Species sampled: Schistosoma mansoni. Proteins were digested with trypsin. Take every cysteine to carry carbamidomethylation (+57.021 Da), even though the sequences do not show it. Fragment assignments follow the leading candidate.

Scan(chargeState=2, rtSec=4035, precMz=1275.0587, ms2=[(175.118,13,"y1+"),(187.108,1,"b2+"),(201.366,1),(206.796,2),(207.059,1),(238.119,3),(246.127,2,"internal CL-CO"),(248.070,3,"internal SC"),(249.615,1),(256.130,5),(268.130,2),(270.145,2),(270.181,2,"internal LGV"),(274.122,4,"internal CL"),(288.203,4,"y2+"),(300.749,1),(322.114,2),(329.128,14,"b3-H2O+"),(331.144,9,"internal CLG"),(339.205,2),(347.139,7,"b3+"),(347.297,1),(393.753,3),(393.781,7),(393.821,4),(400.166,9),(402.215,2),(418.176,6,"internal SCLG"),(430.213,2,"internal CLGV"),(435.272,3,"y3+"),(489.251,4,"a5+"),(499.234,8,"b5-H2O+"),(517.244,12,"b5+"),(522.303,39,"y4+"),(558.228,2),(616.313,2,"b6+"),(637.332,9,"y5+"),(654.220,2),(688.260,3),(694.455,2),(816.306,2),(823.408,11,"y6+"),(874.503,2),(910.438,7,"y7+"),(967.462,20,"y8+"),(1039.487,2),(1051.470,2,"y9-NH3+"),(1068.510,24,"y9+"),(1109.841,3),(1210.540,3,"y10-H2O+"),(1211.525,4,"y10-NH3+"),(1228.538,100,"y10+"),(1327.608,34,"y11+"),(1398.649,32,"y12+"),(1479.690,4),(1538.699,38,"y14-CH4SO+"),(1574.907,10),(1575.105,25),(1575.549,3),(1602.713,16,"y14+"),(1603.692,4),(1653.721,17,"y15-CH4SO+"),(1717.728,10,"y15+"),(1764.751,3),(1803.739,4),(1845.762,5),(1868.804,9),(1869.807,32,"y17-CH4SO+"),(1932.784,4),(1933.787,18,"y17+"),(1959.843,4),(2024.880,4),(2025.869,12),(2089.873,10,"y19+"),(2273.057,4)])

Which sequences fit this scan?
VSCLGVSEDGM[Oxidation]AVCTGSWDSFLR (99%)

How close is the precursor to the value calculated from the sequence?
We calculate m/z 1275.0589, so the error is -0.2 ppm.

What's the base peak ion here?
The peak at m/z 1228.538 belongs to y10+, i.e. the last 10 residues (CTGSWDSFLR), charge 1+.

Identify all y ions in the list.
y1, y2, y3, y4, y5, y6, y7, y8, y9, y10, y11, y12, y14, y15, y17 and y19.